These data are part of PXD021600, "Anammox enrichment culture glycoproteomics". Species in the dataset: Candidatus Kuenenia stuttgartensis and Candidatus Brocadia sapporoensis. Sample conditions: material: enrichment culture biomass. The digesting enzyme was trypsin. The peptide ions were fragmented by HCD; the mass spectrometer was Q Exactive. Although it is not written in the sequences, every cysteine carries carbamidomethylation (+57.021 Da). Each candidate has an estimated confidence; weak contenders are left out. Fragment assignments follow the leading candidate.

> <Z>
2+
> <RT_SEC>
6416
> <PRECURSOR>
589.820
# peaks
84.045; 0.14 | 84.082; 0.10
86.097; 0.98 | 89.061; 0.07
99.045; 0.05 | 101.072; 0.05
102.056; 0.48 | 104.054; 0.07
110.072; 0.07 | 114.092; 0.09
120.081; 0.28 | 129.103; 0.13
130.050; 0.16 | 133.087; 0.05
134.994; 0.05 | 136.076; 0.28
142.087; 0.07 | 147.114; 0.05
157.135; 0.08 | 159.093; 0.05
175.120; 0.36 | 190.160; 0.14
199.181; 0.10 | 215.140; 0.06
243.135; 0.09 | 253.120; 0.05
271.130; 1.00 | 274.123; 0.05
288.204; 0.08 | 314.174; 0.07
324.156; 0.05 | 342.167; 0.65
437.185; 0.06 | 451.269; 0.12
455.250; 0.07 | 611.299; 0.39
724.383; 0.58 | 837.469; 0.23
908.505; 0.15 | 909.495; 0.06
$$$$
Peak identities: {"y1": 175.12, "y2": 288.20, "y3": 451.27, "y4": 611.30, "y5": 724.38, "y6": 837.47, "y7": 908.51, "b1": 142.09, "b2": 271.13, "b3": 342.17, "b4": 455.25, "b2-H2O": 253.12, "b3-H2O": 324.16, "a1": 114.09, "a2": 243.14, "a3": 314.17, "internal-IC": 274.12, "internal-ICY": 437.19, "immonium E-H2O": 84.05, "immonium L/I": 86.10, "immonium E": 102.06, "immonium Y": 136.08}
Shortlist:
- (fo)-LEALICYIR: 0.85
Calculated monoisotopic mass: 1177.6165 Da | Matched intensity: 79% | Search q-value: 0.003 | Neutral mass: 1177.625 Da | Order not shown by the fragments: none